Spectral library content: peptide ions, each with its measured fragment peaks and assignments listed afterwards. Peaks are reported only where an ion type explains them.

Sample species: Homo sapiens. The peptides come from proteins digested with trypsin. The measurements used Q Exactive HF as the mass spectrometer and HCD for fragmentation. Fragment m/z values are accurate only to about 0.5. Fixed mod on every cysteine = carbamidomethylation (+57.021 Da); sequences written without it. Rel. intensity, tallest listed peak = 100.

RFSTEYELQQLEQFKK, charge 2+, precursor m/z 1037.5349
129.17[79] = a1 or y1-H2O
147.17[14] = y1
257.22[19] = y2-H2O
258.15[26] = y2-NH3
275.18[32] = y2
276.18[34] = a2
422.21[28] = y3
492.20[100] = b4
550.18[30] = y4
621.33[25] = b5
913.40[54] = b7
914.44[26] = b7 isotope
1026.51[18] = b8
1154.49[18] = b9
1282.59[15] = b10
Estimated confidence: 99%